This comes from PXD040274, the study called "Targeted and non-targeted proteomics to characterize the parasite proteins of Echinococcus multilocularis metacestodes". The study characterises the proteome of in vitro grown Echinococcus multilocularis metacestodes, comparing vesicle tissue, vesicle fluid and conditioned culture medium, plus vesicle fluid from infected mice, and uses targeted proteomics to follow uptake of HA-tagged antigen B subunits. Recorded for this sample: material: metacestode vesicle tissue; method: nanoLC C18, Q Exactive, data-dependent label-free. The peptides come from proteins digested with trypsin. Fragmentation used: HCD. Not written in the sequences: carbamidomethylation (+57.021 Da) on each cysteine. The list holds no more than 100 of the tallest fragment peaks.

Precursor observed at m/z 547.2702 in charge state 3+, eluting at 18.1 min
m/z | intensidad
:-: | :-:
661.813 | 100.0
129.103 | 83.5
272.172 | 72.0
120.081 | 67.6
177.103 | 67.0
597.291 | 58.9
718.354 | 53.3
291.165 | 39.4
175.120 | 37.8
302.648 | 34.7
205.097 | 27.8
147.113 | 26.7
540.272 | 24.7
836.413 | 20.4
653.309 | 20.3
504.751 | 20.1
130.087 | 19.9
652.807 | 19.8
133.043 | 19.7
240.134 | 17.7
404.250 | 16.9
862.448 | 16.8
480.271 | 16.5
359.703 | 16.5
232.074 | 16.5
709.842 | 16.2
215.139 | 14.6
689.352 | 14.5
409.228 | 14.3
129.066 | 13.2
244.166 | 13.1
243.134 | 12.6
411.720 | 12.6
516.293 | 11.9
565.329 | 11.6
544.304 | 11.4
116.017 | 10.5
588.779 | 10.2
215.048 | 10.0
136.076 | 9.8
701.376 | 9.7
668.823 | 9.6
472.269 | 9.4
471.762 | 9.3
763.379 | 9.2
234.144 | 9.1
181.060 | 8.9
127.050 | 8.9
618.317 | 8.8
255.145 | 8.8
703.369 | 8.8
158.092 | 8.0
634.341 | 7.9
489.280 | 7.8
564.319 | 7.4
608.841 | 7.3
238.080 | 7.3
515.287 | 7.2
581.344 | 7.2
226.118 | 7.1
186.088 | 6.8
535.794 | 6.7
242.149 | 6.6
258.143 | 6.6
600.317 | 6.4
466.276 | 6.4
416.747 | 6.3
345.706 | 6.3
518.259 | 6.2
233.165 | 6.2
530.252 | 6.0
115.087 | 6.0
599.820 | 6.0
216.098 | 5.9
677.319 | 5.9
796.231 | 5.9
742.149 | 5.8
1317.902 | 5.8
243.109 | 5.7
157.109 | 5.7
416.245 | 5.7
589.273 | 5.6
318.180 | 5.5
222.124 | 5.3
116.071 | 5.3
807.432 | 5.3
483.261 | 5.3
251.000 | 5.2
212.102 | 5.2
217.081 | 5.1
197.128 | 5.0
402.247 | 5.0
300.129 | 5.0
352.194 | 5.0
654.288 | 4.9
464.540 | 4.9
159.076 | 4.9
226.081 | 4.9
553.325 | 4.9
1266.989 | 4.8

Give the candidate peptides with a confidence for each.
{"GFIENAGEQERHPR": "secure, 99%"}

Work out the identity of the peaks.
  120.081 imm F
  129.066 internal AG
  157.109 y(1)-H2O
  158.092 y(1)-NH3
  175.120 y(1)
  177.103 a(2)
  186.088 internal NA
  205.097 b(2)
  215.139 internal IE-CO
  243.109 internal NAG
  243.134 internal IE
  255.145 y(2)-NH3
  272.172 y(2)
  318.180 b(3)
  409.228 y(3)
  411.720 y(6)^2+
  504.751 y(8)^2+
  540.272 y(9)^2+
  565.329 y(4)
  588.779 y(10)-NH3^2+
  597.291 y(10)^2+
  652.807 y(11)-H2O^2+
  653.309 y(11)-H2O^2+ isotope
  661.813 y(11)^2+
  709.842 y(12)-NH3^2+
  718.354 y(12)^2+

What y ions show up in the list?
y1, y2, y3, y4, y6, y8, y9, y10, y11 and y12.